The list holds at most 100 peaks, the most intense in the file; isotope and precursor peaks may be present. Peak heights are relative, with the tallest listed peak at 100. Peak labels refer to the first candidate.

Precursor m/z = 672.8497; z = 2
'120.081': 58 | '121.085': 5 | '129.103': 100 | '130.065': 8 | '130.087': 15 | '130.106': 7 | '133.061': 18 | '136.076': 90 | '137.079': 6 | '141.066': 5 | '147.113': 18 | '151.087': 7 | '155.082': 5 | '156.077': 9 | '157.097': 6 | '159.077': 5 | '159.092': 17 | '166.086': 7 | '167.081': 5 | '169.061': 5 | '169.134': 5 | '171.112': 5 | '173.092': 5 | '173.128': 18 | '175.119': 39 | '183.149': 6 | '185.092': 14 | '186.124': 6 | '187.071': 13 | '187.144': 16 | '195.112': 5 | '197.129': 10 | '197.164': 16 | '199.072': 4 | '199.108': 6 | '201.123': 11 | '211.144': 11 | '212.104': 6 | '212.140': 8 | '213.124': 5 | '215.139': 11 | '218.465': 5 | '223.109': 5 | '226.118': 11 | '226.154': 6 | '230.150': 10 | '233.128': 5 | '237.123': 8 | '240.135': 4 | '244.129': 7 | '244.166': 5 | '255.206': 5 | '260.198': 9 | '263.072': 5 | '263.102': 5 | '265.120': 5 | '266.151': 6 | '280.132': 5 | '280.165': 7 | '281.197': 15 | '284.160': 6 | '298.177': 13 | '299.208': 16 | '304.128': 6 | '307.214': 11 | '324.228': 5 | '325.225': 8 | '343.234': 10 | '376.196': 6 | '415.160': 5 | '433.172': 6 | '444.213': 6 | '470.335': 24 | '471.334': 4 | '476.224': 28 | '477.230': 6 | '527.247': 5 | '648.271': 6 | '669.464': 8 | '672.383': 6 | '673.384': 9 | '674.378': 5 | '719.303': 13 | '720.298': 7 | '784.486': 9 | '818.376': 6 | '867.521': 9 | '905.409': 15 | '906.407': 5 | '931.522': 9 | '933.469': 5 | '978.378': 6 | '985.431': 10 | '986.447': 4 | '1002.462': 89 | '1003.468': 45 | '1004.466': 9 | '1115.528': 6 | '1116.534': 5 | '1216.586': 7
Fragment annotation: 1002.462 y(9), 1003.468 y(9) M+1, 175.119 y(1), 476.224 y(3), 159.092 imm. W, 905.409 y(8), 298.177 int(IPS), 719.303 y(6), 230.150 b(2), 985.431 y(9)-NH3, 343.234 b(3), 1004.466 y(9) M+2, 212.140 b(2)-H2O, 325.225 b(3)-H2O, 1216.586 y(11), 280.165 int(IPS-H2O), 266.151 int(PSV-H2O), 284.160 int(PSV), 818.376 y(7), 648.271 y(5), 477.230 y(3) M+1, 527.247 int(PSVAGD), 213.124 b(2)-NH3, 906.407 y(8) M+1
First choice: KTIPSVAGDWDR [confident, 99%]
Modifications: none | Molecular formula: C59H93N17O19 | Monoisotopic mass: 1343.6834 Da | Error: +1.1 ppm | Bond coverage: 9 of 11 | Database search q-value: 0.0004 | Neutral mass: 1343.685 Da | Order taken from the database: G8-D9, W10-D11

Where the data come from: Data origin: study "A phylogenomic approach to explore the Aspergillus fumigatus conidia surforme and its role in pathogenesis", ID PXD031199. Experimental condition: material: conidial surface peptides (trypsin shaving); medium: potato dextrose agar. Proteins were digested with trypsin. Mass spectrometer used: Q Exactive HF.